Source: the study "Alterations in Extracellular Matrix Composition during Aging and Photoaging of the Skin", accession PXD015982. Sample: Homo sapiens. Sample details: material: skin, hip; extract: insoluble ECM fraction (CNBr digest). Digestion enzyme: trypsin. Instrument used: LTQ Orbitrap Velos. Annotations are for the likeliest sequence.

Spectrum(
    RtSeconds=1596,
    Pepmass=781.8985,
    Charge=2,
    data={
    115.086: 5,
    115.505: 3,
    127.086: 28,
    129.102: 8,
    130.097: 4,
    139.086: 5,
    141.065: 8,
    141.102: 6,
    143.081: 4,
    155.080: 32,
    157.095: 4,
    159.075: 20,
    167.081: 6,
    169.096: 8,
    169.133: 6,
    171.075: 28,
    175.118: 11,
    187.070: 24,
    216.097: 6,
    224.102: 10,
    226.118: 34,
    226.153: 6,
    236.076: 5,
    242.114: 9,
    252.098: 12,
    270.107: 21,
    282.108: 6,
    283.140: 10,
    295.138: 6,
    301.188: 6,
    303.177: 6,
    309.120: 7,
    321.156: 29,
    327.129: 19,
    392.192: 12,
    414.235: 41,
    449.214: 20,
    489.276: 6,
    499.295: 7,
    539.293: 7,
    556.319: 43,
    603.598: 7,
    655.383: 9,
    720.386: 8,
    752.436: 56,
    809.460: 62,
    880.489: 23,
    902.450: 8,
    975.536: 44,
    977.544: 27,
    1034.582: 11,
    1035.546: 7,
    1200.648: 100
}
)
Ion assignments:
- 809.460: y9
- 752.436: y8
- 556.319: y6
- 226.118: int. AGP
- 977.544: y11
- 187.070: b2
- 880.489: y10
- 270.107: b3-H2O
- 159.075: a2
- 327.129: b4-H2O
- 175.118: y1
- 1034.582: y12
- 283.140: int. GPAG
- 655.383: y7
- 242.114: int. GP(+15.99)A
- 539.293: y6-NH3
- 499.295: y5
- 489.276: y11++
- 303.177: y3
Candidate sequences:
1) GETGP(+15.99)AGPAGPVGPVGAR (more likely than not, 75%)